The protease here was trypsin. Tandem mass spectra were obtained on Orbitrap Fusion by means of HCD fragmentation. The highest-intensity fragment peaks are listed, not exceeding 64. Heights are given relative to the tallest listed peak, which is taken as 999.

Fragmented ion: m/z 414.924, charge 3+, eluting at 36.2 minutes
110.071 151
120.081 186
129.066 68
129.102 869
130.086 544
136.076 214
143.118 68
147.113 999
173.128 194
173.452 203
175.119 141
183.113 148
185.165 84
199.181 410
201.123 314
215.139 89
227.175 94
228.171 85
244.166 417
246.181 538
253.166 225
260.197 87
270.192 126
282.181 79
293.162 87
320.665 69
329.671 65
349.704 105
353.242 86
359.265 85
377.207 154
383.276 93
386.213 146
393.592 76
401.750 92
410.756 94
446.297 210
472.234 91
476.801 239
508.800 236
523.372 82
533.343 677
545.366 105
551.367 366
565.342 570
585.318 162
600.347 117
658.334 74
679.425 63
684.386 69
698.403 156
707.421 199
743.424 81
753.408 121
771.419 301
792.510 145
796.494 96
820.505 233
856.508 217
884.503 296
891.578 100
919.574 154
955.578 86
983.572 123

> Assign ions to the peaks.
y(1) +K 147.11, y(2) +V 246.18, y(3) +I 359.27, y(4) +S 446.30, y(5) +V 545.37, y(9) 2+ 508.80, y(10) 2+ +L 565.34, b(2) +IL 227.18, b(3) +R 383.28, b(5) +PA 551.37, b(6) +M[Oxidation] 698.40, b(6) 2+ 349.70, b(8) +VS 884.50, y(1)-H2O 129.10, y(1)-NH3 130.09, y(2)-H2O 228.17, y(4)-NH3 2+ 215.14, y(8)-CH4SO 796.49, y(9)-CH4SO 2+ 476.80, y(10)-CH4SO 2+ 533.34, b(8)-CH4SO 820.51, a(2) 199.18, a(5) 523.37, a(8) 856.51, prec-CH4SO 3+ 393.59, internal RPAM[Oxidation] 472.23

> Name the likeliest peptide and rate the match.
ILRPAM[Oxidation]VSIVK
Reliability: 0.99

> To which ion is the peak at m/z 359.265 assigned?
m/z 359.265 = y(3); the last 3 residues (IVK), charge 1+.

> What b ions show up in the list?
b2, b3, b5, b6 and b8.